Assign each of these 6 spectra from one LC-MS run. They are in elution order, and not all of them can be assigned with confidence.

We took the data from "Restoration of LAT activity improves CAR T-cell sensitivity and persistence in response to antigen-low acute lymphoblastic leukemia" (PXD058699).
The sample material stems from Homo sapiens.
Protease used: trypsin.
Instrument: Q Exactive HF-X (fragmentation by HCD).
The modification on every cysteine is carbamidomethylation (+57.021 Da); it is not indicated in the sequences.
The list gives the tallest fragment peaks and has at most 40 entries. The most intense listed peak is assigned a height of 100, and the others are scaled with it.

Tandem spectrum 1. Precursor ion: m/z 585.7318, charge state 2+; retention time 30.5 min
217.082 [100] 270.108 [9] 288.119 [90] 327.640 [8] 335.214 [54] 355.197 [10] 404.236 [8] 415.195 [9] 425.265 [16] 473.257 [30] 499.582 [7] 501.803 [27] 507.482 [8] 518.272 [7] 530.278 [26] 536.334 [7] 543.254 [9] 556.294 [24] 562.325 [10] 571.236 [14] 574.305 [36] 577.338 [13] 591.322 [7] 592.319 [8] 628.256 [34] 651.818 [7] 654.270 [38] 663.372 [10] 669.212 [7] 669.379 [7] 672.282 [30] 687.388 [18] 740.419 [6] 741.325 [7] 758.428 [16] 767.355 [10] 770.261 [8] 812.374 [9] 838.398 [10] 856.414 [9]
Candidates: {"TDALTS(+79.97)S(+79.97)PGR(+6.02)": "98%"}
Assigned peaks:
| m/z | ion |
|---|---|
| 335.21 | y3 |
| 669.21 | y5 |
| 770.26 | y6 |
| 217.08 | b2 |
| 288.12 | b3 |
| 404.24 | y4-H3PO4 |
| 571.24 | y5-H3PO4 |
| 672.28 | y6-H3PO4 |
| 270.11 | b3-H2O |

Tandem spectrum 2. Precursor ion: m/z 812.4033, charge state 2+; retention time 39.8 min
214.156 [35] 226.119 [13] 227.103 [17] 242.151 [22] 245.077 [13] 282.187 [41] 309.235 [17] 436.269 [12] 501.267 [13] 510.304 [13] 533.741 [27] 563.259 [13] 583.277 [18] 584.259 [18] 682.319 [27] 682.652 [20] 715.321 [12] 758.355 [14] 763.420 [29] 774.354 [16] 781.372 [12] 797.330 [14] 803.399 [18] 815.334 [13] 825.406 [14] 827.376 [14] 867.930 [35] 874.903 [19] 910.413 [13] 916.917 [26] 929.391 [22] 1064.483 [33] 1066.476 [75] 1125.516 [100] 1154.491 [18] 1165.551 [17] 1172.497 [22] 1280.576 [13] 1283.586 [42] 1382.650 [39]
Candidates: {"QIVGTPVNSEDSDTR(+6.02)": "85%"}
Assigned peaks:
| m/z | ion |
|---|---|
| 282.19 | y2 |
| 929.39 | y8 |
| 1125.52 | y10 |
| 563.26 | y10++ |
| 1283.59 | y12 |
| 1382.65 | y13 |
| 242.15 | b2 |
| 797.33 | y7-H2O |
| 214.16 | a2 |
| 803.40 | precursor-H2O++ |

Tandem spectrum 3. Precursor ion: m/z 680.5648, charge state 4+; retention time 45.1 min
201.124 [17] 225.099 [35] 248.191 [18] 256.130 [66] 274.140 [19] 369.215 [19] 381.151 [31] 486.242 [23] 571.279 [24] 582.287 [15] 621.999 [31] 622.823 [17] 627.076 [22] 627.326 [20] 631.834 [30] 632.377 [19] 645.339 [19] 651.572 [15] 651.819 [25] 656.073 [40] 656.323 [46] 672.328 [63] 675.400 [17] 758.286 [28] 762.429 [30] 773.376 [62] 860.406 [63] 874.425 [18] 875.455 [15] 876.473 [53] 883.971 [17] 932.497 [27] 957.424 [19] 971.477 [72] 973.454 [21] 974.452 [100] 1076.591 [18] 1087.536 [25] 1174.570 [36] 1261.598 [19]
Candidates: {"HSSS(+79.97)PLS(+79.97)PGGPTHLTK(+4.03)PTTTSSSER(+6.02)": "65%", "HSS(+79.97)SPLS(+79.97)PGGPTHLTK(+4.03)PTTTSSSER(+6.02)": "20%"}
Same sequence; the site is what is uncertain.
Assigned peaks under the best match:
| m/z | ion |
|---|---|
| 571.28 | y5 |
| 672.33 | y6 |
| 773.38 | y7 |
| 874.43 | y8 |
| 971.48 | y9 |
| 486.24 | y9++ |
| 883.97 | y17++ |
| 932.50 | y18++ |
| 622.00 | y18+++ |
| 225.10 | b2 |
| 875.46 | y17-NH3++ |
| 381.15 | b4-H3PO4 |
| 758.29 | b7-H3PO4 |
| 656.07 | precursor-H3PO4++++ |
| 256.13 | internal-GPT |
| 656.32 | precursor-H3PO4++++ iso1 |

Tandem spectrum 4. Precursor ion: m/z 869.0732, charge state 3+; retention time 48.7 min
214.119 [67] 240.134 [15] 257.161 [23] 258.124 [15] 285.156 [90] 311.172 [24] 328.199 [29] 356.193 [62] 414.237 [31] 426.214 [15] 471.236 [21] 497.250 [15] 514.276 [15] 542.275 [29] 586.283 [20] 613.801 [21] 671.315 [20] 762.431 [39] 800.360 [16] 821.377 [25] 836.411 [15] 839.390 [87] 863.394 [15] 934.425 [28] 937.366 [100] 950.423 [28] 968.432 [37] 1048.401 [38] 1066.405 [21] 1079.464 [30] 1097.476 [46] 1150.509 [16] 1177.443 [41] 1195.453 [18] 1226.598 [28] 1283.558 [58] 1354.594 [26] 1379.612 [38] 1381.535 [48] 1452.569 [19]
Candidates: {"R(+6.02)DGEAQEAASETQPLSS(+79.97)PPTAASSK(+4.03)": "45%", "R(+6.02)DGEAQEAASETQPLS(+79.97)SPPTAASSK(+4.03)": "15%"}
Same sequence; the site is what is uncertain.
Assigned peaks under the best match:
| m/z | ion |
|---|---|
| 762.43 | y8 |
| 1226.60 | y12 |
| 613.80 | y12++ |
| 863.39 | b8 |
| 934.43 | b9 |
| 1150.51 | b11 |
| 1379.61 | b13 |
| 836.41 | precursor-H3PO4+++ |

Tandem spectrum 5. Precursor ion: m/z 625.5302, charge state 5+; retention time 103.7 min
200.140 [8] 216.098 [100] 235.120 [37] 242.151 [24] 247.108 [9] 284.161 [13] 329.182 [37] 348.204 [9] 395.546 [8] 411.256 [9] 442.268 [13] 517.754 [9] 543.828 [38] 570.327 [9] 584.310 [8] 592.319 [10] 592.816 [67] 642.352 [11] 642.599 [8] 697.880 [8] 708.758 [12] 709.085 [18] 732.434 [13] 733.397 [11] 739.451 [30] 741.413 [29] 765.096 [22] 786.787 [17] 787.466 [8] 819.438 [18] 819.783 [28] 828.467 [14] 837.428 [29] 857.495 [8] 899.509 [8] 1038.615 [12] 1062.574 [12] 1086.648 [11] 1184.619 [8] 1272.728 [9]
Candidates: {"TNILQYASTR(+6.02)PPTLS(+79.97)PIPHIPR(+6.02)S(+79.97)PYK(+4.03)": "30%", "TNILQYAS(+79.97)TR(+6.02)PPTLSPIPHIPR(+6.02)S(+79.97)PYK(+4.03)": "30%", "TNILQYAST(+79.97)R(+6.02)PPTLSPIPHIPR(+6.02)S(+79.97)PYK(+4.03)": "10%", "TNILQYASTR(+6.02)PPT(+79.97)LSPIPHIPR(+6.02)S(+79.97)PYK(+4.03)": "10%"}
Same sequence; the site is what is uncertain.
Assigned peaks under the best match:
| m/z | ion |
|---|---|
| 411.26 | y3 |
| 837.43 | y6 |
| 1184.62 | y9 |
| 592.82 | y9++ |
| 395.55 | y9+++ |
| 697.88 | y11++ |
| 216.10 | b2 |
| 329.18 | b3 |
| 442.27 | b4 |
| 570.33 | b5 |
| 733.40 | b6 |
| 739.45 | y6-H3PO4 |
| 1086.65 | y9-H3PO4 |
| 543.83 | y9-H3PO4++ |
| 584.31 | y9-NH3++ |
| 235.12 | internal-PH |
| 242.15 | internal-LQ |
| 348.20 | internal-IPH |

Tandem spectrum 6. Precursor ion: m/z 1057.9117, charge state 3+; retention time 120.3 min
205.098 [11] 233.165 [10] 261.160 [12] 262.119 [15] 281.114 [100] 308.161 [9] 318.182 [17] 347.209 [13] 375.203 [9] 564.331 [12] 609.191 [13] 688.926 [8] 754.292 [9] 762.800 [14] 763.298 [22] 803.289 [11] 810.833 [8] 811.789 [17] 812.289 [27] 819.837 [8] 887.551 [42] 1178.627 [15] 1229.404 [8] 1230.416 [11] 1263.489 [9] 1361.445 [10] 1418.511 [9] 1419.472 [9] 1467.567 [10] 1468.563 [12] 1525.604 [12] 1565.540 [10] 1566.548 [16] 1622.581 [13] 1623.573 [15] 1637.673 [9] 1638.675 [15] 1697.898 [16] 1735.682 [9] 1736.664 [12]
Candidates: {"YPDLSLVK(+4.03)EEPPEPVPS(+79.97)PIIPILPSTAGK(+4.03)": "60%"}
Assigned peaks:
| m/z | ion |
|---|---|
| 564.33 | y6 |
| 887.55 | y9 |
| 1178.63 | b10 |
| 1697.90 | b15 |
| 688.93 | y14-H3PO4++ |